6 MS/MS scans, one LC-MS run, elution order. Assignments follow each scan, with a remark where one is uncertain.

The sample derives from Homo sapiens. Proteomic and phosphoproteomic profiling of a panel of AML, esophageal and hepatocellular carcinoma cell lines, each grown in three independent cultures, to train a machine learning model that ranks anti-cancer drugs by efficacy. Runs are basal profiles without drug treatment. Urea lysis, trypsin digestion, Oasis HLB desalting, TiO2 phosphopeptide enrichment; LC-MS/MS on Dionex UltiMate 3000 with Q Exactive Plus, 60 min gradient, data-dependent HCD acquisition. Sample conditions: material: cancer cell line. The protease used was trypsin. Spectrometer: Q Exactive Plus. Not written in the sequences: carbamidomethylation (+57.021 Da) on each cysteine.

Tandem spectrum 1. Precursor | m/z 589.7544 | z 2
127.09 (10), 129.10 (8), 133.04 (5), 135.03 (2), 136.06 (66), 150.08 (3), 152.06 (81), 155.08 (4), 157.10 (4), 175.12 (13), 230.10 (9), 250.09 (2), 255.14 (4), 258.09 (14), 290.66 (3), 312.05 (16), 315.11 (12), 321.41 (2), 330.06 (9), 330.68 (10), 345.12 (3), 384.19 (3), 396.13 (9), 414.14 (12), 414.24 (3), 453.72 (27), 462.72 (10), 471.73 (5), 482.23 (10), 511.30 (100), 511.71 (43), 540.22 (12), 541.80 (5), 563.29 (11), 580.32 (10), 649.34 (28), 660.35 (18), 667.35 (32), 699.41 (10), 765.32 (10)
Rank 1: VGPCSS(ph)PPAAR (confidence 98%)
Fragment annotation: 511.30 y5; 511.71 y9(2+); 667.35 y7-H3PO4; 175.12 y1; 540.22 y10(2+); 315.11 internal GPC; 765.32 y7; 462.72 y9-H3PO4(2+); 580.32 y6-H3PO4; 129.10 a2; 133.04 imm(C(cam)); 157.10 b2; 290.66 y6-H3PO4(2+); 345.12 internal PCS; 414.24 y4

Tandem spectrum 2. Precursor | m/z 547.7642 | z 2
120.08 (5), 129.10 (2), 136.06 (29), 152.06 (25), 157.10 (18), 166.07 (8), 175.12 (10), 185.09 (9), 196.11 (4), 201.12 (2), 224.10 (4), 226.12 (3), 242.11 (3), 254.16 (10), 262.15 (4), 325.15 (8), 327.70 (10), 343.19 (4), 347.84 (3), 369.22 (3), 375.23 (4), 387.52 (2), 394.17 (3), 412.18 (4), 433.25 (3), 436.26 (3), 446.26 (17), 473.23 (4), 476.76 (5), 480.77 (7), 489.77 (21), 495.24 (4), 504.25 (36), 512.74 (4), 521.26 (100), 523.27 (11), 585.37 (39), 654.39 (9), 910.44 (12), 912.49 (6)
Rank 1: SPGTS(ph)PLLSR (confidence 98%)
Fragment annotation: 585.37 y5; 504.25 y9(2+); 157.10 a2; 910.44 y8; 327.70 y6-H3PO4(2+); 175.12 y1; 185.09 b2; 654.39 y6-H3PO4; 325.15 b4-H2O; 262.15 y2; 412.18 b5-H3PO4; 224.10 b3-H2O; 375.23 y3; 495.24 y9-H2O(2+); 242.11 b3

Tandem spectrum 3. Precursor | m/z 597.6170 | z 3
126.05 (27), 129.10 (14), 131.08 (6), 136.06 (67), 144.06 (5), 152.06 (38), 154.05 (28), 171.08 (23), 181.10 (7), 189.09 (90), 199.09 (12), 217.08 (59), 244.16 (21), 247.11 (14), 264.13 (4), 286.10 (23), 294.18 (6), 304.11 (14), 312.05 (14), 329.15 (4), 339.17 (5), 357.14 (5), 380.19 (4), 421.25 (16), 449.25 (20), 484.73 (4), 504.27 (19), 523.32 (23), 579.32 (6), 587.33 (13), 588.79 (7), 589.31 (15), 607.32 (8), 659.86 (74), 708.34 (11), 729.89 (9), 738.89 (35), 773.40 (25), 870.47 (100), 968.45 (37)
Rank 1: SESAPTLHPYSPLS(ph)PK (confidence 85%); SESAPTLHPYS(ph)PLSPK (confidence 15%)
Fragment annotation for the first candidate: 870.47 y8-H3PO4; 189.09 a2; 659.86 y12-H3PO4(2+); 217.08 b2; 968.45 y8; 738.89 y14-H3PO4(2+); 286.10 b3-H2O; 523.32 y5-H3PO4; 244.16 y2; 449.25 internal PTLH; 504.27 y9-H3PO4(2+); 129.10 y1-H2O; 304.11 b3; 357.14 b4-H2O; 484.73 y8(2+)

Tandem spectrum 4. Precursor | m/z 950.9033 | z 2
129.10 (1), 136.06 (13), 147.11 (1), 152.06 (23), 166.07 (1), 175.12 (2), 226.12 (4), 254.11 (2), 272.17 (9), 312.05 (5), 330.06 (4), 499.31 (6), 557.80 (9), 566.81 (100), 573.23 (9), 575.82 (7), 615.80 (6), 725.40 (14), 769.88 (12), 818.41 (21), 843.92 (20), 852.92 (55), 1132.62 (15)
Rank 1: S(ph)PSFGDPQLS(ph)PEARPR (confidence 95%)
Fragment annotation: 566.81 y10-H3PO4(2+); 818.41 y15-H3PO4(2+); 1132.62 y10-H3PO4; 725.40 y6; 769.88 y14-H3PO4(2+); 573.23 b6-H3PO4; 272.17 y2; 615.80 y10(2+); 499.31 y4; 226.12 internal PQ; 254.11 b3-H3PO4; 175.12 y1

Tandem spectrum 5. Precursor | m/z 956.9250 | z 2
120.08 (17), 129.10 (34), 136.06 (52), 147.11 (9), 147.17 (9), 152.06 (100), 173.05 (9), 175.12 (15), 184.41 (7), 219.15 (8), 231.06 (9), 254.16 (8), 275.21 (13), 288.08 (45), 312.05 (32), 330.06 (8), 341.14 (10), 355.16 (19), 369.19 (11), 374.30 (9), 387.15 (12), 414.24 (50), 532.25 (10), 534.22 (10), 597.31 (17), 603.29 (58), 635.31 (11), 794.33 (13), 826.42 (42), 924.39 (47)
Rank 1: DDGVFVQEVTQNS(ph)PAAR (confidence 99%)
Fragment annotation: 414.24 y4; 924.39 y8; 288.08 b3; 826.42 y8-H3PO4; 597.31 y6-H3PO4; 120.08 imm(F); 175.12 y1; 387.15 b4; 534.22 b5; 231.06 b2

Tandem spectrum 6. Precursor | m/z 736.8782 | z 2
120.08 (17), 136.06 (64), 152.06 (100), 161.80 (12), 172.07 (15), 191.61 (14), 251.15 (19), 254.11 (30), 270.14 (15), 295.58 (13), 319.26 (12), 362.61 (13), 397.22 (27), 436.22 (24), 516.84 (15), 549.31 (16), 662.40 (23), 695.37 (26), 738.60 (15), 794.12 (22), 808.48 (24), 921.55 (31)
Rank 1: S(ph)PSSLLIANLHLQ (confidence 65%); SPS(ph)SLLIANLHLQ (confidence 20%); SPSS(ph)LLIANLHLQ (confidence 5%)
Fragment annotation for the first candidate: 921.55 y8; 254.11 b3-H3PO4; 397.22 y3; 695.37 y6; 808.48 y7